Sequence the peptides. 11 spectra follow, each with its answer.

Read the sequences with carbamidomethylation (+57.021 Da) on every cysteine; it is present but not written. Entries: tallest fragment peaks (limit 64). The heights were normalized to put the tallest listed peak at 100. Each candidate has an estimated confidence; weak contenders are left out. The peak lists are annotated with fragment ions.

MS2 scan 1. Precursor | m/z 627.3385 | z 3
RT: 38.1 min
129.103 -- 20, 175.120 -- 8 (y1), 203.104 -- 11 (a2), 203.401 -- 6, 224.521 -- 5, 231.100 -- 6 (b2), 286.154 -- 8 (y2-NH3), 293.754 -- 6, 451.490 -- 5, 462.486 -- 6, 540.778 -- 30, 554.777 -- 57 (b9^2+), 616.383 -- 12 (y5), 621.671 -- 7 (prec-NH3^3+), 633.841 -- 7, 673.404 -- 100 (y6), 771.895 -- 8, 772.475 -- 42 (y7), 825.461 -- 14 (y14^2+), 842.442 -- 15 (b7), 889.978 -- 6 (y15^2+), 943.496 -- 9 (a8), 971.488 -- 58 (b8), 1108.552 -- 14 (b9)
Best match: TENVRLEEHVGSLLQR
Estimated confidence: firm, 99%
Other contenders: none close
Precursor error: +1.3 ppm; Bond coverage: 8 of 15; Protein match: Nucleolar protein dao-5-like isoform X1 (LOC113495601, A0A7E5VPV7); Measured neutral mass: 1878.994 Da; Order not fixed by the main ion series: N3-E7, S12-Q15

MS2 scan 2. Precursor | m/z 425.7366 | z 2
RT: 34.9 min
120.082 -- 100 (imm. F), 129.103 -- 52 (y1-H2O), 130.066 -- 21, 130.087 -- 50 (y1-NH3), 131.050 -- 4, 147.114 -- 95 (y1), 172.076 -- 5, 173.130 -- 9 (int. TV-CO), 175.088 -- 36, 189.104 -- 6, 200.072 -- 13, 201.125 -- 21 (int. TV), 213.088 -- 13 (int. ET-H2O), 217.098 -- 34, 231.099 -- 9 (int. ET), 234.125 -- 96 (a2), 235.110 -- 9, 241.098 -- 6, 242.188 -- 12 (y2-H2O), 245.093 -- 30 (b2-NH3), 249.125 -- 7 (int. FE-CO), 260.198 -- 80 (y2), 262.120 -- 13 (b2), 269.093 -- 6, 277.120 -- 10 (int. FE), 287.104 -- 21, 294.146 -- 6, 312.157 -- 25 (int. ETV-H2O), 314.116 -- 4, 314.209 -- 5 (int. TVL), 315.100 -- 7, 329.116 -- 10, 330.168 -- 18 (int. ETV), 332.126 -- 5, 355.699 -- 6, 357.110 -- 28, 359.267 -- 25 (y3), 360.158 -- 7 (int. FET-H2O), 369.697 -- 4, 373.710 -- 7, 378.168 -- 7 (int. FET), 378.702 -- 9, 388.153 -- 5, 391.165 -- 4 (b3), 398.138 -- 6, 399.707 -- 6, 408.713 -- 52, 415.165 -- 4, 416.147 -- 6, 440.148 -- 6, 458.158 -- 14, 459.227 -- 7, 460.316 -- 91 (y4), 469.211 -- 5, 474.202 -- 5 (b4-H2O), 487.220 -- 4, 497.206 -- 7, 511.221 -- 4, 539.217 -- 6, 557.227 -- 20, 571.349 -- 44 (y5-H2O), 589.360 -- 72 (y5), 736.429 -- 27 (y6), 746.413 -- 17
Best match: NFETVLK
Estimated confidence: firm, 99%
Other contenders: none close
Precursor error: -1.1 ppm; Bond coverage: 6 of 6; Protein match: E3 ubiquitin-protein ligase (LOC113498820, A0A7E5W2M6); Measured neutral mass: 849.459 Da; Order not fixed by the main ion series: none

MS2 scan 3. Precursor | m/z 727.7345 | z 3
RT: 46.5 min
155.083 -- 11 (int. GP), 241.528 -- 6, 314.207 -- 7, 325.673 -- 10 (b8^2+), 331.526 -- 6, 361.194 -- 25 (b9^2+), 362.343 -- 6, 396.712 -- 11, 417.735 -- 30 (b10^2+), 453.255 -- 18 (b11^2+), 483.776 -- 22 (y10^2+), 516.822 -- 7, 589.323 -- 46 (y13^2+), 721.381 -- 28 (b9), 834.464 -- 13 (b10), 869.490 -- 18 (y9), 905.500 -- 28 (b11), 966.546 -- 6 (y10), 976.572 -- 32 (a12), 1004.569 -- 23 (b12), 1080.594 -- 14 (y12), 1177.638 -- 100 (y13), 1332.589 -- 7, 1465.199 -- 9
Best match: GGRGAGPPALAVPGGPPLEGGAGLR
Estimated confidence: good, 90%
Other contenders: none close
Precursor error: +0.1 ppm; Bond coverage: 8 of 24; Protein match: ubiquitinyl hydrolase 1 (LOC113501340, A0A7E5WC24); Measured neutral mass: 2180.182 Da; Order not fixed by the main ion series: G1-P8, P17-R25

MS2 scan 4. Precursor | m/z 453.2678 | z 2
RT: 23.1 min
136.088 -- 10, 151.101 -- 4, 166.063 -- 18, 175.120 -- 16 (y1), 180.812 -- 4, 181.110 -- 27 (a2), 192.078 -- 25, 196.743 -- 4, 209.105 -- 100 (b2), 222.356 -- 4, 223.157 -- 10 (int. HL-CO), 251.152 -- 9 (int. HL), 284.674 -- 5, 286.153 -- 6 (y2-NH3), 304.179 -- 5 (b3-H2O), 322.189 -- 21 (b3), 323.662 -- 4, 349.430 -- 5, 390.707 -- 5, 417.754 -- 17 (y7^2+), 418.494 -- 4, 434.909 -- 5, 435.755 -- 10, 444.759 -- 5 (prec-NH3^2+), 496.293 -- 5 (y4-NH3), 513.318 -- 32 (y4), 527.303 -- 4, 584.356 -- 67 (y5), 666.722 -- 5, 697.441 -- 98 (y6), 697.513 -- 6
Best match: AHLAPLQR
Estimated confidence: firm, 99%
Other contenders: none close
Precursor error: -3.6 ppm; Bond coverage: 5 of 7; Protein match: Conserved oligomeric Golgi complex subunit 3 (LOC113496363, A0A7E5VSN1); Measured neutral mass: 904.521 Da; Order not fixed by the main ion series: P5-Q7

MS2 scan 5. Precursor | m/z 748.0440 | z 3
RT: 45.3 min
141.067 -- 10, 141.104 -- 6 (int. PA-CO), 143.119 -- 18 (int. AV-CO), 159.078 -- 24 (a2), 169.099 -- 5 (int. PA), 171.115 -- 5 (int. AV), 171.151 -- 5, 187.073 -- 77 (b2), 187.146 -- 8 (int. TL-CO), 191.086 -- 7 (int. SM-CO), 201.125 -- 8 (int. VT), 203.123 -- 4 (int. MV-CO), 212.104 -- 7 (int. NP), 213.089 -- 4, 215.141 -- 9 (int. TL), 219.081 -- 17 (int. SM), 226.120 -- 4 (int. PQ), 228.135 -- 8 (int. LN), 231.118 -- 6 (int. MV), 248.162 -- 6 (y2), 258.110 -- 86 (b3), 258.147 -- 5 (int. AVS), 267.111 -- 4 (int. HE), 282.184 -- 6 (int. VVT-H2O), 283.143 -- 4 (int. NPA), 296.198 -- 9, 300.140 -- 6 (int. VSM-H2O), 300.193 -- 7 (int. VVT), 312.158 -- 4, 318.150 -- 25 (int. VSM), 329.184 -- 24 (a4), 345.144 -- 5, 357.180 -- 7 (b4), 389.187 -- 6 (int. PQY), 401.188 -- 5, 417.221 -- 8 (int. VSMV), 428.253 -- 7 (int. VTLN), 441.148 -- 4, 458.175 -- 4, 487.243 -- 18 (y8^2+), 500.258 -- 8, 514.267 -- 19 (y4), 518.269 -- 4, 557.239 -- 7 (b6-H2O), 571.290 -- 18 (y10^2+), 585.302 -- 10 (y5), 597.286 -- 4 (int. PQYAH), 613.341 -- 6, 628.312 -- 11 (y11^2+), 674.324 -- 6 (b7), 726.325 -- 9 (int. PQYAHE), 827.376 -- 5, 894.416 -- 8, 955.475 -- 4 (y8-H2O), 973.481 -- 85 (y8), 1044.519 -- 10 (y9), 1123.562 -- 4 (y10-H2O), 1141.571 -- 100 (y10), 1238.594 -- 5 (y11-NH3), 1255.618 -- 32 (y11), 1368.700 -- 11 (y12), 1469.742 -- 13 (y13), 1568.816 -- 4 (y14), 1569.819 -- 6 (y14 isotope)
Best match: GEAVSMVVTLNPAPQYAHETK
Estimated confidence: firm, 99%
Other contenders: none close
Precursor error: +0.1 ppm; Bond coverage: 13 of 20; Protein match: Kinesin-like protein KIF20B isoform X1 (LOC113499871, A0A7E5W7P1); Measured neutral mass: 2241.110 Da; Order not fixed by the main ion series: G1-E2, S5-V7, P14-Y16, H18-E19, T20-K21

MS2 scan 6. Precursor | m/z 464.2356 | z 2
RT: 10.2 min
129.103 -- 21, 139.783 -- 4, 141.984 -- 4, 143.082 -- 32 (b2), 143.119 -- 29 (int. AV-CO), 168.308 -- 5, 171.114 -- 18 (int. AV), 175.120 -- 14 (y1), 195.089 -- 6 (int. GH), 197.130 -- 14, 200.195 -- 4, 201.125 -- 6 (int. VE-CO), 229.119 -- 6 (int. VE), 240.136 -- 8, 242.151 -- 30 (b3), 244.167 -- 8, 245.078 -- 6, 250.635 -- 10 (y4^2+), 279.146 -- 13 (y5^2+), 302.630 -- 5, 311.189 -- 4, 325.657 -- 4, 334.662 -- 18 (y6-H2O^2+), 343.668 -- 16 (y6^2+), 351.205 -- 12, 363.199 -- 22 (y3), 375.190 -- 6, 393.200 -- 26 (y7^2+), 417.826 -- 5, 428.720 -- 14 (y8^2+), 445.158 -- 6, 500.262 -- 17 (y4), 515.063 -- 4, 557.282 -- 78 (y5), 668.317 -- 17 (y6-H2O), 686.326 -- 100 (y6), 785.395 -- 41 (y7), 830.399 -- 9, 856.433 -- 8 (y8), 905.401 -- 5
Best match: AAVEGHSTR
Estimated confidence: firm, 99%
Other contenders: none close
Precursor error: -0.4 ppm; Bond coverage: 7 of 8; Protein match: Trafficking protein particle complex subunit 11 (LOC113505279, A0A7E5WSD9); Measured neutral mass: 926.457 Da; Order not fixed by the main ion series: S7-T8

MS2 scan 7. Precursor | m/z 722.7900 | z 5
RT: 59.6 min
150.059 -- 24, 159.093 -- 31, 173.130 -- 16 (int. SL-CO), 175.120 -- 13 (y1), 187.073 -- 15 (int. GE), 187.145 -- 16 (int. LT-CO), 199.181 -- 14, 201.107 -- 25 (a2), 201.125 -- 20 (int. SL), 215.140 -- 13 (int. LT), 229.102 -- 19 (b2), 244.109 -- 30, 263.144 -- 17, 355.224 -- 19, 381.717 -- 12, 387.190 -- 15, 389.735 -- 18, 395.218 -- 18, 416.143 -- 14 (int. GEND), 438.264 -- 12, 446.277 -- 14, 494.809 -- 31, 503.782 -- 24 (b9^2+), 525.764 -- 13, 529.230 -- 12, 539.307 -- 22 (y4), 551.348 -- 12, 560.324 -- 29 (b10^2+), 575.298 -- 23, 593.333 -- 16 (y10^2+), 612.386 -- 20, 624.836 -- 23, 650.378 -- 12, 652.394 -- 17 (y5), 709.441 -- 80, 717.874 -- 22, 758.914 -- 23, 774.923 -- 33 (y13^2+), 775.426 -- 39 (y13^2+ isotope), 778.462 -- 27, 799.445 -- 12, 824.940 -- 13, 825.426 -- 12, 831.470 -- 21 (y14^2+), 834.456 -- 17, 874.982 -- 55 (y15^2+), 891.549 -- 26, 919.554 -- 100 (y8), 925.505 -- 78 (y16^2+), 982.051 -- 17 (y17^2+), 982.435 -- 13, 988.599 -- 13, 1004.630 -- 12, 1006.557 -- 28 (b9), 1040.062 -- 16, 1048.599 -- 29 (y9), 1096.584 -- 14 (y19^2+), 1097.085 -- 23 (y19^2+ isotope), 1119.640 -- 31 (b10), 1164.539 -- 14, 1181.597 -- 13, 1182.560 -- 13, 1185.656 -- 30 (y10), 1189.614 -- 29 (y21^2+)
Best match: MPPLRNPSLLIGENDLTSLSYLHEPAVLHNLR
Estimated confidence: firm, 99%
Other contenders: none close
Precursor error: -0.0 ppm; Bond coverage: 16 of 31; Protein match: Unconventional myosin-Va isoform X1 (LOC113499869, A0A7E5W6V9); Measured neutral mass: 3608.914 Da; Order not fixed by the main ion series: M1-P2, P3-L9, G12-E13, N14-D15, S20-L22, P25-V27, H29-L31

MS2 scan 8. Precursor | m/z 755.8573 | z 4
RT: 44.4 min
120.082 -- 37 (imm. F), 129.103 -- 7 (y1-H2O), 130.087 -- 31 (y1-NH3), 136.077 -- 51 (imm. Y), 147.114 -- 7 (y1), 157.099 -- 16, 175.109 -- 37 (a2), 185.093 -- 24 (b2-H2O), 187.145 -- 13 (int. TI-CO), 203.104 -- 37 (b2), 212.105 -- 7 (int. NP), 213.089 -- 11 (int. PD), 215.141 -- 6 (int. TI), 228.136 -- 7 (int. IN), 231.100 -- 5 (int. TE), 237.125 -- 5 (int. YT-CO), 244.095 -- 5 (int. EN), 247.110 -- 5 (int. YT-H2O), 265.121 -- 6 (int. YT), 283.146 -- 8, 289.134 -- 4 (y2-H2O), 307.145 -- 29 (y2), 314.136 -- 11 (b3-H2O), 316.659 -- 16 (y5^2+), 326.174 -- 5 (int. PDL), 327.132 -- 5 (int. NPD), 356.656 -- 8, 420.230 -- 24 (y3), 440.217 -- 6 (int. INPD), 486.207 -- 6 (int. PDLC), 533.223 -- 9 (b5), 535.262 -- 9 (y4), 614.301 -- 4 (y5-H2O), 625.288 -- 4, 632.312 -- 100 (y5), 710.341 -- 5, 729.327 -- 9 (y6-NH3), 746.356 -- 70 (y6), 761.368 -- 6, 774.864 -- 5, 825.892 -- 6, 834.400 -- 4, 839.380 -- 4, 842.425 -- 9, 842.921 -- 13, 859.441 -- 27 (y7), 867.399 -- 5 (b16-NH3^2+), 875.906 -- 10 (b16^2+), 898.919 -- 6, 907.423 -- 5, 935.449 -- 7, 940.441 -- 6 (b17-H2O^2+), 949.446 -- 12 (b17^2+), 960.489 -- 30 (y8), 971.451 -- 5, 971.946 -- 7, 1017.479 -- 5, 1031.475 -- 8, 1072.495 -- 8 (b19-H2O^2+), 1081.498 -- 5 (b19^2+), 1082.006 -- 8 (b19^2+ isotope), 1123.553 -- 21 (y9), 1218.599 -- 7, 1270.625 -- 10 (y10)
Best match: TTENSPAQHNDKQEGLFYTINPDLCK
Estimated confidence: good, 90%
Other contenders: none close
Precursor error: +0.6 ppm; Bond coverage: 12 of 25; Protein match: Small ribosomal subunit protein mS29 (LOC113496668, A0A7E5VUE2); Measured neutral mass: 3019.400 Da; Order not fixed by the main ion series: E3-S5, P6-L16

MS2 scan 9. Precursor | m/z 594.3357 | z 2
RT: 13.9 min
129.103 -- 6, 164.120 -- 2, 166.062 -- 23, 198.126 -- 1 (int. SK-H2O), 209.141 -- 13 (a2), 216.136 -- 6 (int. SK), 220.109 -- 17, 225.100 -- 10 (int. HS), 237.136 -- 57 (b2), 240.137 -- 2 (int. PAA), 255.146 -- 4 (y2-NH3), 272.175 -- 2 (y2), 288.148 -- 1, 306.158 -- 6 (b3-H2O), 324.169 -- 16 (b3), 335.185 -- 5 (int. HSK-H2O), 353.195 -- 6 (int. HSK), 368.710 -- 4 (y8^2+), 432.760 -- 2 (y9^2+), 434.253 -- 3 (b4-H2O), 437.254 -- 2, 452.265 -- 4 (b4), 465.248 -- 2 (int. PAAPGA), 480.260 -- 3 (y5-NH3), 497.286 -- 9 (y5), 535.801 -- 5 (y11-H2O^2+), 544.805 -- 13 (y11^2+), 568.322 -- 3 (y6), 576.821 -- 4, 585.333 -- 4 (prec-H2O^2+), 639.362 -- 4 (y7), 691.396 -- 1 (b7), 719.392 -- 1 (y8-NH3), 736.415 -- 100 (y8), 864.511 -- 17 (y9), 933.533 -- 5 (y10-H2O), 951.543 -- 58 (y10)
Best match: VHSKPAAPGAPR
Estimated confidence: firm, 99%
Other contenders: none close
Precursor error: -0.2 ppm; Bond coverage: 8 of 11; Protein match: Ras GTPase-activating protein-binding protein 2 (LOC113493164, A0A7E5VES6); Measured neutral mass: 1186.657 Da; Order not fixed by the main ion series: P8-A10, P11-R12

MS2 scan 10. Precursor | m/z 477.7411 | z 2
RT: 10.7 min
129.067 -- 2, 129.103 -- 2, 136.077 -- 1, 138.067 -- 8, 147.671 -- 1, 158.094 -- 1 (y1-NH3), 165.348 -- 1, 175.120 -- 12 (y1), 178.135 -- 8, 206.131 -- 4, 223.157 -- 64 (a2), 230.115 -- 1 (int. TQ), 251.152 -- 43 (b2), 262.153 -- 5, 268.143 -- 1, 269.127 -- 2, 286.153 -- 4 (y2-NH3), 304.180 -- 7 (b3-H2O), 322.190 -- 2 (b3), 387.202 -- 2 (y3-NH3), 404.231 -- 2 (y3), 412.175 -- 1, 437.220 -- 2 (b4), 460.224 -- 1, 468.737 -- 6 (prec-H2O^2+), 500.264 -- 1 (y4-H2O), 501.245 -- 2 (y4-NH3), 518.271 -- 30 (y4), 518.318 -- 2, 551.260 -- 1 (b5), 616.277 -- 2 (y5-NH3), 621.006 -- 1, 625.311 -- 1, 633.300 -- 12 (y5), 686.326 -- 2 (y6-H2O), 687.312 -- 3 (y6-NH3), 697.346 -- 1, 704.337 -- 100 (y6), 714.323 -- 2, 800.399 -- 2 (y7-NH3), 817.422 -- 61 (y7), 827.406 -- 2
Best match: HLADNTQR
Estimated confidence: firm, 99%
Other contenders: none close
Precursor error: -0.3 ppm; Bond coverage: 6 of 7; Protein match: Talin-1 isoform X1 (LOC113499982, A0A7E5W6Y1); Measured neutral mass: 953.468 Da; Order not fixed by the main ion series: T6-Q7

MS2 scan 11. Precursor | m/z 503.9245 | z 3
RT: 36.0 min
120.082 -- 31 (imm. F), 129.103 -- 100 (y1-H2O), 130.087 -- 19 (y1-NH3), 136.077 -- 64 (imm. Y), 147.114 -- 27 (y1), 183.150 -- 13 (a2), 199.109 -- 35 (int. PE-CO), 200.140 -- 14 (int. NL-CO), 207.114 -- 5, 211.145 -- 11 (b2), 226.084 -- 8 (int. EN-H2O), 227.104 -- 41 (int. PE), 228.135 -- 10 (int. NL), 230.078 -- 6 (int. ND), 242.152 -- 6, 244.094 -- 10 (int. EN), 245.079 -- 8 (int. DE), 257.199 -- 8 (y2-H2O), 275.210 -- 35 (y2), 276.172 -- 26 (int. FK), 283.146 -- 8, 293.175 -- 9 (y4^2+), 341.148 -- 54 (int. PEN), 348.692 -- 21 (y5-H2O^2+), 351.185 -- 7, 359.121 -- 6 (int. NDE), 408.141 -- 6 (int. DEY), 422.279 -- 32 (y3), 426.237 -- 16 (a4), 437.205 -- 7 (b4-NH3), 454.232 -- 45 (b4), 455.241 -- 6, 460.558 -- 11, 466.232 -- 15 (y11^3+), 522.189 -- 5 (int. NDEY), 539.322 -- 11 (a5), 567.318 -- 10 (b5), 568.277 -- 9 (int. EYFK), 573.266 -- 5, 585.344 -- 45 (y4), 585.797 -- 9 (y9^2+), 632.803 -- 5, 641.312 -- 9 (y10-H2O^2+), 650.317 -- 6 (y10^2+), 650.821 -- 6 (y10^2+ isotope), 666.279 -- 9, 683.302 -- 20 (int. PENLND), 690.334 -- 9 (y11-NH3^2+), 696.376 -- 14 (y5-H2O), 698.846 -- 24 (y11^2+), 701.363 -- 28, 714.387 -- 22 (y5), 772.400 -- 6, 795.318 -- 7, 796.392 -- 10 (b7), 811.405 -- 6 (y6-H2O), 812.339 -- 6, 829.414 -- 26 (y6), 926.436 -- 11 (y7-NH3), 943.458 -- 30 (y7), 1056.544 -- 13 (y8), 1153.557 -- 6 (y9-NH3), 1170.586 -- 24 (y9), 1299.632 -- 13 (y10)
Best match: LPENLNDEYFKK
Estimated confidence: firm, 99%
Other contenders: none close
Precursor error: +0.4 ppm; Bond coverage: 11 of 11; Protein match: Large ribosomal subunit protein eL6 (LOC113503104, A0A7E5WJ27); Measured neutral mass: 1508.752 Da; Order not fixed by the main ion series: none

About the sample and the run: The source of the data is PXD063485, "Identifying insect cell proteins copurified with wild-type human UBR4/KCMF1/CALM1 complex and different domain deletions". Origin (species): Trichoplusia ni. Sample conditions: strain: High Five cells; material: purified recombinant human UBR4/KCMF1/CALM1 complex with copurified insect proteins; extract: HisTrap affinity and size-exclusion purification. The enzyme used for digestion was trypsin. Peptides were fragmented with HCD and the spectra were recorded on Orbitrap Exploris 480.